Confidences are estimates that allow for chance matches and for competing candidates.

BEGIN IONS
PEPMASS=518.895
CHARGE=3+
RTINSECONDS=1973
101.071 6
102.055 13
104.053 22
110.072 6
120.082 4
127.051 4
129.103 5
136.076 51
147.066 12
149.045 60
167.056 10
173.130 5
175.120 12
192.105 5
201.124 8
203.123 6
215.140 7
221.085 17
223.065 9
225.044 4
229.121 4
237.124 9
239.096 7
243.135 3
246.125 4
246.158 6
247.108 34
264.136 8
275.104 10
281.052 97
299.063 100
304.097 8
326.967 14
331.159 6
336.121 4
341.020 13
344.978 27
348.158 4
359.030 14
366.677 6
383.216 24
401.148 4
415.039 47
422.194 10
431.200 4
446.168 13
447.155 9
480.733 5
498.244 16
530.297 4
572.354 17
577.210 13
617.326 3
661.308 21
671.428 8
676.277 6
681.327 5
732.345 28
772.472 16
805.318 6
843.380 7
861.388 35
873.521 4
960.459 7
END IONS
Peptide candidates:
  QYGDMVEAYDHAR (99%)
Mods: none | Elemental formula: C66H95N19O23S | Monoisotopic mass: 1553.6569 Da | Explained intensity: 38% | Source protein: Small ribosomal subunit protein mS23 (RSM25, P40496) | Taxon: Saccharomyces cerevisiae | Residues whose order the peaks leave open: Q1-M5
Interpreted peaks:
imm. Y 136.076
y7 861.388
y6 732.345
y3 383.216
imm. M 104.053
y5 661.308
y4 498.244
imm. E 102.055
b5-H2O 577.210
b4-H2O 446.168
y1 175.120
y7-H2O^2 422.194
b2-NH3 275.104
b4-NH3 447.155
a2 264.136
int GDM 304.097
y8 960.459
y7-H2O 843.380
b6-H2O 676.277
y5^2 331.159
y6^2 366.677
y2 246.158
a1 101.071
b7-H2O 805.318
imm. H 110.072
y8^2 480.733
int YGD 336.121
y7^2 431.200
Likely interfering peptide: YTTVGLINR, 2+, precursor 518.80. Ions: y5 572.354, y6 671.428, y7 772.472, y8 873.521

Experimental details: The sample was taken from Saccharomyces cerevisiae. Experimental condition: material: mitochondria; genotype: wild type; method: Orbitrap Exploris 480, DDA positive mode. The proteins had been digested by trypsin. Ions fragmented via HCD.